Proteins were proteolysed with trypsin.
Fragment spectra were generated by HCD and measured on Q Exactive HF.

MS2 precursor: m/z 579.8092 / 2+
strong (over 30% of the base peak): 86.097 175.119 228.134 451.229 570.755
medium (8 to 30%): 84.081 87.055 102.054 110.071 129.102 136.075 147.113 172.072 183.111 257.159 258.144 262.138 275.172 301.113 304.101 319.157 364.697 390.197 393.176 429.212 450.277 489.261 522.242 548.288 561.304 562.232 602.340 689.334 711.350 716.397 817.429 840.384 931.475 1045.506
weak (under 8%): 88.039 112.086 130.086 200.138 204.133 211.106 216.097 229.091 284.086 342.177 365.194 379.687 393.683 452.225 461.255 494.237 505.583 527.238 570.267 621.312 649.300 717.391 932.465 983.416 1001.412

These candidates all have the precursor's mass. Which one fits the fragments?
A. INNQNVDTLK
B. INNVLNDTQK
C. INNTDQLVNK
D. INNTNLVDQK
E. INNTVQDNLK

D, namely INNTNLVDQK.

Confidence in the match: 99%
Interpreted peaks:
mz,ion
84.081,immonium K-NH3
86.097,immonium L/I
87.055,immonium N
88.039,immonium D
129.102,y1-H2O+
130.086,y1-NH3+
147.113,y1+
200.138,a2+
211.106,b2-NH3+
228.134,b2+
257.159,y2-H2O+
258.144,y2-NH3+
275.172,y2+
342.177,b3+
390.197,y3+
489.261,y4+
602.340,y5+
716.397,y6+
817.429,y7+
931.475,y8+